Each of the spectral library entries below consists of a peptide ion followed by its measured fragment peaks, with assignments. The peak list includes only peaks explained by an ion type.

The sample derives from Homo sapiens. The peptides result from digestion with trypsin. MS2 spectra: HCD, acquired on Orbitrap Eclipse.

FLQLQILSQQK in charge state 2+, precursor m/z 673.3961
120.080:999 "immonium F"
129.102:384 "y1-H2O"
130.086:134 "y1-NH3"
147.113:289 "y1"
214.154:138 "int LQ-CO"
233.164:476 "a2"
242.149:189 "int LQ"
261.160:192 "b2"
275.168:171 "y2"
385.217:116 "y3-H2O"
389.217:323 "b3"
403.231:123 "y3"
473.227:111 "y4-NH3"
490.262:508 "y4"
603.344:465 "y5"
716.434:226 "y6"
827.466:164 "y7-NH3"
844.501:180 "y7"
957.572:300 "y8"
Match confidence: high, 99%

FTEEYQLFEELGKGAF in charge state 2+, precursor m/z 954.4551
120.081:999 "immonium F"
136.076:302 "immonium Y"
166.087:201 "y1"
186.123:337 "int GK"
221.128:407 "a2"
231.112:416 "b2-H2O"
249.123:342 "b2"
259.093:347 "int EE"
292.130:187 "int YQ"
360.150:398 "b3-H2O"
378.169:175 "b3"
422.239:215 "y4"
479.261:446 "y5"
507.208:269 "b4"
592.349:194 "y6"
721.389:185 "y7"
850.433:215 "y8"
997.494:487 "y9"
1110.586:281 "y10"
1238.630:203 "y11"
Match confidence: high, 99%

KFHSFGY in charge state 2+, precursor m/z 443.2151
120.081:978 "immonium F"
136.075:999 "immonium Y"
182.080:963 "y1"
225.098:315 "int HS"
239.102:632 "y2"
285.134:235 "int FH"
352.678:145 "b6²⁺"
395.218:170 "b3-H2O"
413.231:253 "b3"
483.229:115 "b4-NH3"
500.264:180 "b4"
610.265:120 "y5"
647.329:119 "b5"
704.347:169 "b6"
Match confidence: fairly high, 95%